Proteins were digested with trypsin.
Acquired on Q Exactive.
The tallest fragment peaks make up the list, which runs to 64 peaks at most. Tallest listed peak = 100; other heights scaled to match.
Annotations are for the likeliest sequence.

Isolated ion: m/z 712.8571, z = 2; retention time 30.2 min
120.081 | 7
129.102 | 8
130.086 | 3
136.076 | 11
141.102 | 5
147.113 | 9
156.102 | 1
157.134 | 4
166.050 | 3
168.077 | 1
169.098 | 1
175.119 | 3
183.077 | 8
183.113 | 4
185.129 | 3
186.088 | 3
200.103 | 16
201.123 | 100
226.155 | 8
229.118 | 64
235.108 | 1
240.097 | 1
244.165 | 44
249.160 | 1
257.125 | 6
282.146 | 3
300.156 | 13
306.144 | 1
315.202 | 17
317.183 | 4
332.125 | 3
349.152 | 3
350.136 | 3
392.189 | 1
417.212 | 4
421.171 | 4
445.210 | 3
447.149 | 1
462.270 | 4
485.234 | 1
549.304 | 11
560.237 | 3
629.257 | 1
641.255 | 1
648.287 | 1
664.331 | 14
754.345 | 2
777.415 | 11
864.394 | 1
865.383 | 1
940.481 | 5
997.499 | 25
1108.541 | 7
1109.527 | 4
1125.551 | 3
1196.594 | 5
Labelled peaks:
* 147.113 = y1 +K
* 244.165 = y2 +P
* 315.202 = y3 +A
* 462.270 = y4 +F
* 549.304 = y5 +S
* 664.331 = y6 +D
* 777.415 = y7 +I
* 940.481 = y8 +Y
* 997.499 = y9 +G
* 1125.551 = y10 +Q
* 1196.594 = y11 +A
* 229.118 = b2 +EV
* 300.156 = b3 +A
* 485.234 = b5 +QG
* 129.102 = y1-H2O
* 130.086 = y1-NH3
* 226.155 = y2-H2O
* 282.146 = b3-H2O
* 201.123 = a2
* 141.102 = int. AP-CO
* 169.098 = int. AP
* 186.088 = int. QG
* 200.103 = int. AQ
* 235.108 = int. SF
* 257.125 = int. AQG
* 306.144 = int. SFA
* 332.125 = int. DSF-H2O
* 349.152 = int. QGY
* 350.136 = int. DSF
* 421.171 = int. DSFA
* 120.081 = imm F
* 136.076 = imm Y
Candidate: EVAQGYIDSFAPK
Certainty: 99%
Competing matches: none found
Modifications: none
Formula: C65H97N15O21
Theoretical neutral mass: 1423.6983 Da
Explained intensity: 86%
Cleavages seen: 11 of 12
Order not shown by the fragments: E1-V2